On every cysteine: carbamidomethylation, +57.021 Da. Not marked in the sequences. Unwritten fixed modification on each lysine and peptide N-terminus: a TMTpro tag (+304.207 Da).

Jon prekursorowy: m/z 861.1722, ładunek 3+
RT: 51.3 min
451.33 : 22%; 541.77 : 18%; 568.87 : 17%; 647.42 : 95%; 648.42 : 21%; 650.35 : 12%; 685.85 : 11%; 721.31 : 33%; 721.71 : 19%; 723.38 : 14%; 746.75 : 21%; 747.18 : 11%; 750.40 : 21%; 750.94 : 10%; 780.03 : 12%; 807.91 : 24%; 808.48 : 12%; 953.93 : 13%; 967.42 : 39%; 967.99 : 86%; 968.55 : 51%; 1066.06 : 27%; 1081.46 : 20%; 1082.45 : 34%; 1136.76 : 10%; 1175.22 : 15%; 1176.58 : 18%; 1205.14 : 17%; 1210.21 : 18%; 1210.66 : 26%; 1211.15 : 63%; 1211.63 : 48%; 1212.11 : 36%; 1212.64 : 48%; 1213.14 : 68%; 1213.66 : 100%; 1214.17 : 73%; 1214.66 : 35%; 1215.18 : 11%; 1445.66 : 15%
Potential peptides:
1. DKDDEAYGKPVK (confidence 0.99)
Molecular formula: C91[13C]28H193N19[15N]8O34
Intensity explained: 45%
Bond coverage: 8 of 11
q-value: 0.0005
Observed mass: 2580.495 Da
Fragment ions:
451.33 : 22% <y1+>; 541.77 : 18% <b4++>; 568.87 : 17% <y5++>; 647.42 : 95% <y3+>; 648.42 : 21% <y3+ M+1>; 650.35 : 12% <y6++>; 685.85 : 11% <y7++>; 721.31 : 33% <unknown>; 721.71 : 19% <y11+++>; 723.38 : 14% <b7++>; 746.75 : 21% <unknown>; 747.18 : 11% <unknown>; 750.40 : 21% <y8++>; 750.94 : 10% <unknown>; 780.03 : 12% <unknown>; 807.91 : 24% <y9++>; 808.48 : 12% <unknown>; 953.93 : 13% <unknown>; 967.42 : 39% <b3+>; 967.99 : 86% <b9++>; 968.55 : 51% <unknown>; 1066.06 : 27% <b11++>; 1081.46 : 20% <y11++>; 1082.45 : 34% <b4+>; 1136.76 : 10% <y5+>; 1175.22 : 15% <unknown>; 1176.58 : 18% <unknown>; 1205.14 : 17% <unknown>; 1210.21 : 18% <unknown>; 1210.66 : 26% <unknown>; 1211.15 : 63% <unknown>; 1211.63 : 48% <b5+>; 1212.11 : 36% <unknown>; 1212.64 : 48% <unknown>; 1213.14 : 68% <unknown>; 1213.66 : 100% <unknown>; 1214.17 : 73% <unknown>; 1214.66 : 35% <unknown>; 1215.18 : 11% <unknown>; 1445.66 : 15% <b7+>

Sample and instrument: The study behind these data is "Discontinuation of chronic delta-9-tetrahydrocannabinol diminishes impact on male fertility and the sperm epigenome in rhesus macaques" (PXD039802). Origin (species): Macaca mulatta. The sample: run type: fraction series; material: seminal fluid; mixed conditions: pre-THC, moderate THC, heavy THC and post-discontinuation samples plus pooled reference. enzyme=trypsin. The experiment used Orbitrap Fusion as its mass spectrometer. Fragments were measured at unit resolution, so match them within 0.5 m/z.